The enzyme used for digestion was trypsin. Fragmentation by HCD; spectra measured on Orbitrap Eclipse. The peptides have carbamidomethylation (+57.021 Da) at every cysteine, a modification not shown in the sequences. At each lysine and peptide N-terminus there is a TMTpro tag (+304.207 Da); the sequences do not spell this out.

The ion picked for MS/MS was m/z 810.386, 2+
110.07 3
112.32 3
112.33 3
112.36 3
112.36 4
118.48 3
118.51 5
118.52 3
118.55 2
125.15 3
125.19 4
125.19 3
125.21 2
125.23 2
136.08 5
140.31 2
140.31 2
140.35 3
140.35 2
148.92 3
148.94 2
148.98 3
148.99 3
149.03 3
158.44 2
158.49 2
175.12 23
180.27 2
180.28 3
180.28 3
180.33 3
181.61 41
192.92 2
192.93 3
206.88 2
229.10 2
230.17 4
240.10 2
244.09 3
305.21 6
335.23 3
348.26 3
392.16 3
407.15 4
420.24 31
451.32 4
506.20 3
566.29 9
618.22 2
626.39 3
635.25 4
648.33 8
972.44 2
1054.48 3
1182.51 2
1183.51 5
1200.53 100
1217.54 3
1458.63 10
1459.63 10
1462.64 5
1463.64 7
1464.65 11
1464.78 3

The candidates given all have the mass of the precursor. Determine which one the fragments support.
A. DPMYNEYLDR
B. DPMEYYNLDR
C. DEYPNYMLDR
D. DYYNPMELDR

A fits best. Matching b and y ions: 8 for A, 6 for B, 4 for C and 4 for D.

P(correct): 95%
Marked peaks:
- Imm-Y, 136.08
- y(1), 175.12
- internal PM, 229.10
- internal NE, 244.09
- tag ion, 305.21
- internal PMY, 392.16
- internal YNE, 407.15
- b(1), 420.24
- internal PMYN, 506.20
- y(4), 566.29
- internal PMYNE, 635.25
- b(3), 648.33
- y(7), 972.44
- b(6), 1054.48
- y(9)-H2O, 1182.51
- y(9)-NH3, 1183.51
- y(9), 1200.53
- b(7), 1217.54